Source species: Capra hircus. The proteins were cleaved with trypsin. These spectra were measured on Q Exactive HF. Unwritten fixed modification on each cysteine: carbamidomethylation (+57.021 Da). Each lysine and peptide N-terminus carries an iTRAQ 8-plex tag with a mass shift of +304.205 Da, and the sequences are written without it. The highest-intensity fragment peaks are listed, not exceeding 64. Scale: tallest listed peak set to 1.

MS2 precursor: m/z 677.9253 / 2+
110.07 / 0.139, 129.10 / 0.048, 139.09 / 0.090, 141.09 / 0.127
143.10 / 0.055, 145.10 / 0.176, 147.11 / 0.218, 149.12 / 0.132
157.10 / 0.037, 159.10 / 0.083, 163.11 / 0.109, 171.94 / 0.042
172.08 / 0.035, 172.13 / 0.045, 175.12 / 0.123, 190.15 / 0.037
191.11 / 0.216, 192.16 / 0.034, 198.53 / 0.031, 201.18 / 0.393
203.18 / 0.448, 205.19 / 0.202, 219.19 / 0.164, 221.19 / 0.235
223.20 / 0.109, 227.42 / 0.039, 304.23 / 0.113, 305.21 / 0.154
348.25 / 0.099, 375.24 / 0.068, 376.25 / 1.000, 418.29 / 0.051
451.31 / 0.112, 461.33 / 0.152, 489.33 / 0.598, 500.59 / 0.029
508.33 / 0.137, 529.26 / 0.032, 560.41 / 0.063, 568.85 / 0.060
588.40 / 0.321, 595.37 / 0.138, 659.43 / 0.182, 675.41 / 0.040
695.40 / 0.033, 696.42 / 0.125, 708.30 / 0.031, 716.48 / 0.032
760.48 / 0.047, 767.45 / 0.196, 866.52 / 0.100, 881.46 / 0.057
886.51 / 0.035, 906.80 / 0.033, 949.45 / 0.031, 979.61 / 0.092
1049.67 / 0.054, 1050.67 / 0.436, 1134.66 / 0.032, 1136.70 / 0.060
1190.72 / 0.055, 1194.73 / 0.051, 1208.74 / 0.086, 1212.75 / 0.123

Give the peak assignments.
305.21 tag ion | 348.25 a1+ | 376.25 b1+ | 451.31 y1+ | 461.33 a2+ | 489.33 b2+ | 508.33 y2+ | 560.41 a3+ | 588.40 b3+ | 595.37 y3+ | 659.43 b4+ | 696.42 y4+ | 760.48 b5+ | 767.45 y5+ | 866.52 y6+ | 886.51 b7-H2O+ | 979.61 y7+

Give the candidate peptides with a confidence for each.
ALVATSGK
Match probability: 99%
Lower-ranked matches: none found

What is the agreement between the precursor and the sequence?
Error in ppm: -6.0 (calculated m/z 677.9293).

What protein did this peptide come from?
Nucleolin (LOC108637892, A0A452G644), residues 117 to 124; it is shared, with other genes numbering 4.